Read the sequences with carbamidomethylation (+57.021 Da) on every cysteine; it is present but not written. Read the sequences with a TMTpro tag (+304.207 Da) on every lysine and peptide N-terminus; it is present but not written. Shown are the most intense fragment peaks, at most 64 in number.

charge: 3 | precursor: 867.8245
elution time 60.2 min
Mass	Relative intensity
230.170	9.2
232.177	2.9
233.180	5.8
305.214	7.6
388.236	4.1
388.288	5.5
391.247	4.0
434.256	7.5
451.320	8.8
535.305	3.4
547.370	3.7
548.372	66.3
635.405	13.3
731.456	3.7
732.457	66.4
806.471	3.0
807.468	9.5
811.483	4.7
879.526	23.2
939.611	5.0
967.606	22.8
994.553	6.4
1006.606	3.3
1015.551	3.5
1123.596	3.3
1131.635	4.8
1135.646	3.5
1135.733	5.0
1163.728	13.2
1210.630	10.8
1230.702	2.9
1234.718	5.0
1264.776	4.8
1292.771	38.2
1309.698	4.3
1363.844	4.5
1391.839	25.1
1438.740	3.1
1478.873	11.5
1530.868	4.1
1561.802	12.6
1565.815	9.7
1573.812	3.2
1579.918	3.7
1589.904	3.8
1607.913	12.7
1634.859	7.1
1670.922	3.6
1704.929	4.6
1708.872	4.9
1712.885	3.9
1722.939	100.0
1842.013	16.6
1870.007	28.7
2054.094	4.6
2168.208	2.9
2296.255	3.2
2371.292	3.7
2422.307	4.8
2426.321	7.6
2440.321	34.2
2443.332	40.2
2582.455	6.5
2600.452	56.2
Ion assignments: [(451.320, "y1"), (548.372, "y2"), (635.405, "y3"), (732.457, "y4"), (879.526, "y5"), (994.553, "y6"), (1123.596, "y7"), (1210.630, "y8"), (1309.698, "y9"), (1438.740, "y10"), (1634.859, "y12"), (2168.208, "y14"), (434.256, "b1"), (535.305, "b2"), (967.606, "b3"), (1163.728, "b5"), (1292.771, "b6"), (1391.839, "b7"), (1478.873, "b8"), (1607.913, "b9"), (1722.939, "b10"), (1870.007, "b11"), (2054.094, "b13"), (1589.904, "b9-H2O"), (1704.929, "b10-H2O"), (939.611, "a3"), (1135.733, "a5"), (1264.776, "a6"), (1363.844, "a7"), (1579.918, "a9"), (1842.013, "a11"), (305.214, "intact tag")]
Likeliest peptide: ETKPVEVSEDFPSPK
Probability correct: 99%
Mods: only the fixed ones; Mass error: -0.1 ppm; Share of listed intensity explained: 66%; Cleavages seen: 13 of 14; Precursor neutral mass: 2600.452 Da

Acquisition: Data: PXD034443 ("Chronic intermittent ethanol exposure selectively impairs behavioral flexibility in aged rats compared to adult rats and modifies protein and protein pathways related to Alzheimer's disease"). The sample was taken from Rattus norvegicus. Recorded for this sample: material: hippocampus; time: aged (70 weeks old at start); tmt mix: ethanol gavage and water gavage rats; fraction: 22. Enzyme: trypsin. MS used: Q Exactive HF.